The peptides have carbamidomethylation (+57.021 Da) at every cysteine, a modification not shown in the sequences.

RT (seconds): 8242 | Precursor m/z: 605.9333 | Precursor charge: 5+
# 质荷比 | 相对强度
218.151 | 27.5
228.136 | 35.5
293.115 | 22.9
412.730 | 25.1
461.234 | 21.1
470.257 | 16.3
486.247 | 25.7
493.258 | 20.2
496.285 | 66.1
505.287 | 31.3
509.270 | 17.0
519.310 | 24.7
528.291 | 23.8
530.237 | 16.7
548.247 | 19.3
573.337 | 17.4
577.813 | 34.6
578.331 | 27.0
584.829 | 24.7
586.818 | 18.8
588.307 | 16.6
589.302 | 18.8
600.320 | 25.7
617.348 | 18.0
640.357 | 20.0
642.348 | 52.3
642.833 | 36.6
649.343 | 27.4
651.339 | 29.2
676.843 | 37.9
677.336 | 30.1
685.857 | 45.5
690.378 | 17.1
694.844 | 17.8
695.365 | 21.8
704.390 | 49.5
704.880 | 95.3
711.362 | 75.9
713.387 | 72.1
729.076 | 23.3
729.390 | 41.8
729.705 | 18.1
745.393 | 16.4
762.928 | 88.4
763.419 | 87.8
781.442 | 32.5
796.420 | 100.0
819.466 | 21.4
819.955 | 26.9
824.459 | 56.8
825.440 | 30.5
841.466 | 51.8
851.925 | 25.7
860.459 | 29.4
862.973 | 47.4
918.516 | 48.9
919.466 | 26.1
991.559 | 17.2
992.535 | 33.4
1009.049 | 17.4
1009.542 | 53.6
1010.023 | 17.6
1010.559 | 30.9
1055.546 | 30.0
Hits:
1. QAFRPQLPAYESLVQEIHHYVTSIAK (prob. 0.99)
Modified residues: none
Molecular formula: C139H213N37O39
Precursor mass error: +15.8 ppm
Matched intensity: 47%
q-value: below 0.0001
Precursor neutral mass: 3024.630 Da
Order not shown by the fragments: Q1-P5, Q6-L7, P8-A9, L13-V14, Y20-V21, T22-I24, A25-K26
Matched peaks: y(2)+ at 218.15, internal-VQ at 228.14, internal-YE at 293.12, b(7)-NH3++ at 412.73, b(4)-NH3+ at 486.25, b(9)-H2O++ at 496.29, b(9)++ at 505.29, y(5)+ at 519.31, y(9)++ at 528.29, b(10)-H2O++ at 577.81, y(10)++ at 584.83, b(10)++ at 586.82, b(5)+ at 600.32, b(11)-NH3++ at 642.83, y(11)++ at 649.34, b(11)++ at 651.34, b(12)-H2O++ at 685.86, b(12)++ at 694.84, b(6)-NH3+ at 711.36, y(12)++ at 713.39, y(7)+ at 781.44, y(14)++ at 819.47, b(7)+ at 841.47, y(15)++ at 862.97, y(8)+ at 918.52, b(9)-H2O+ at 991.56, b(9)-NH3+ at 992.54, b(9)+ at 1009.54, y(9)+ at 1055.55

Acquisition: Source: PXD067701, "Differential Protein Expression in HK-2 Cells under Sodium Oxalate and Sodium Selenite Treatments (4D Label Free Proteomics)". The analysed material came from Homo sapiens. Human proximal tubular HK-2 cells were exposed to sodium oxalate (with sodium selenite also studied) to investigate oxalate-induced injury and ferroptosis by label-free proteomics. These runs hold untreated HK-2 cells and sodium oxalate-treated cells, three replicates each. Sample conditions: strain: HK-2; material: cells. Proteolysis was carried out with trypsin. Fragmentation: HCD; instrument: Q Exactive.